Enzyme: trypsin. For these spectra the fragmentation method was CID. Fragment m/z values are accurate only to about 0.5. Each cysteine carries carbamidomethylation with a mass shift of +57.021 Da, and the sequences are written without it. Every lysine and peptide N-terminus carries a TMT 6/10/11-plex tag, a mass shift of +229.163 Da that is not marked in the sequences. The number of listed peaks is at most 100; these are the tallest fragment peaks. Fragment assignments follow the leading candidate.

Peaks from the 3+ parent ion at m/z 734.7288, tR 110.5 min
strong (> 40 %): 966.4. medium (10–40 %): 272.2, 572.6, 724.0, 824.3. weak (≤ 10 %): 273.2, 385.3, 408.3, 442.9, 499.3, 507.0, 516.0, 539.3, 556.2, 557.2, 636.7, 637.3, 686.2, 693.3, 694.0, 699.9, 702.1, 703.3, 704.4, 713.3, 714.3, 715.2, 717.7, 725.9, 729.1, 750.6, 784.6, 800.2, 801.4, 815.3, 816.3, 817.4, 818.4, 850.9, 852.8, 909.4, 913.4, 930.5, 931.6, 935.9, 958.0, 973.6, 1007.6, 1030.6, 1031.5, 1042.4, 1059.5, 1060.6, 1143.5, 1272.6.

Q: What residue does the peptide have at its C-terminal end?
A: R (arginine).

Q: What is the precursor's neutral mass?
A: From (m/z − 1.00728) × 3 we get 2201.165 Da.

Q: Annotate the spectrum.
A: 272.2: y2 | 385.3: y3 | 499.3: y4 | 556.2: y5 | 557.2: y5 M+1 | 572.6: b9++ | 637.3: b10++ | 693.3: b11++ | 703.3: y6 | 704.4: y6 M+1 | 714.3: b5 | 715.2: b5 M+1 | 815.3: b6 | 816.3: b6 M+1 | 817.4: y7 | 818.4: y7 M+1 | 824.3: b13++ | 909.4: b15++ | 930.5: y8 | 931.6: y8 M+1 | 966.4: b16++ | 1030.6: b8 | 1031.5: b8 M+1 | 1059.5: y9 | 1060.6: y9 M+1 | 1143.5: b9 | 1272.6: b10

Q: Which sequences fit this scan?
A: AANDITSQLEINFGNLPR, 99%